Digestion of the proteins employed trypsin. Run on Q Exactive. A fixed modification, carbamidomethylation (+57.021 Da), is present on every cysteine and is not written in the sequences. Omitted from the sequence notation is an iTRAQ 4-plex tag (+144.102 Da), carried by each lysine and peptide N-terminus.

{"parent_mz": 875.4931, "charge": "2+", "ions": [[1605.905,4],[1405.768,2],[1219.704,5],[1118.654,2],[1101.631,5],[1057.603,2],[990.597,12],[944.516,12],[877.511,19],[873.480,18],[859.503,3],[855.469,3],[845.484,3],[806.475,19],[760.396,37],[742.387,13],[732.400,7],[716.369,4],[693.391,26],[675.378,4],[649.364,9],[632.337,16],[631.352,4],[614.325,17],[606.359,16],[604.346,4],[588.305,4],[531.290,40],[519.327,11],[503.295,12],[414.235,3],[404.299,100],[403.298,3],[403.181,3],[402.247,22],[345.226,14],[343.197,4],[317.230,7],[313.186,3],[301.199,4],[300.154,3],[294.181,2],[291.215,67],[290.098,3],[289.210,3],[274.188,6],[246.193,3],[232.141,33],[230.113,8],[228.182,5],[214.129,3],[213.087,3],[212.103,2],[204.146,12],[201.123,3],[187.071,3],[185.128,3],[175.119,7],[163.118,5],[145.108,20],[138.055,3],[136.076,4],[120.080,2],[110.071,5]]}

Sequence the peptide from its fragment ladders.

With a charge of 2+, the precursor at m/z 875.4931 amounts to 1748.972 Da as a neutral molecule.

y ladder, read from the C-terminal end, beginning with water plus a proton (19.018):
y1 291.215: +272.197 = K(+144.10)
y2 404.299: +113.084 = L/I
y3 519.327: +115.028 = D
y4 606.359: +87.032 = S
y5 693.391: +87.032 = S
y6 806.475: +113.084 = L/I
y7 877.511: +71.036 = A
y8 990.597: +113.086 = L/I
y9 1118.654: +128.057 = Q
y10 1219.704: +101.050 = T
y? 1405.768: +186.064 = possibly W, or A + D, or E + G
Step from the final y ion to the whole peptide (MH+): 344.21 = possibly L/I + S, or T + V, after taking off the terminal +144.10

b-ion ladder, read starting at the N-terminus, from a single proton (1.007):
b1 232.141: +231.134 = S with the terminal +144.10
b2 345.226: +113.085 = L/I
b3 402.247: +57.021 = G
b4 531.290: +129.043 = E
b5 632.337: +101.047 = T
b6 760.396: +128.059 = Q
b7 873.480: +113.084 = L/I
b8 944.516: +71.036 = A
b9 1057.603: +113.087 = L/I

The assignment is SLGETQLALSSDLK, and calculation gives its mass as 1748.976 Da. The masses do not tell L from I, so that choice is not read from the ladders.

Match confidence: 99%
Peak annotations:
* 145.108 = cleaved tag
* 185.128 = int LA
* 187.071 = int GE
* 201.123 = int LS
* 204.146 = a1
* 212.103 = int TQ-H2O
* 230.113 = int TQ
* 232.141 = b1
* 274.188 = y1-NH3
* 290.098 = int SSD
* 291.215 = y1
* 300.154 = int LGE
* 313.186 = int QLA
* 317.230 = a2
* 343.197 = int TQL
* 345.226 = b2
* 402.247 = b3
* 403.181 = int LSSD
* 404.299 = y2
* 414.235 = int TQLA
* 503.295 = a4
* 519.327 = y3
* 531.290 = b4
* 604.346 = a5
* 606.359 = y4
* 614.325 = b5-H2O
* 632.337 = b5
* 675.378 = y5-H2O
* 693.391 = y5
* 732.400 = a6
* 742.387 = b6-H2O
* 760.396 = b6
* 806.475 = y6
* 845.484 = a7
* 855.469 = b7-H2O
* 859.503 = y7-H2O
* 873.480 = b7
* 877.511 = y7
* 944.516 = b8
* 990.597 = y8
* 1057.603 = b9
* 1101.631 = y9-NH3
* 1118.654 = y9
* 1219.704 = y10
* 1405.768 = y12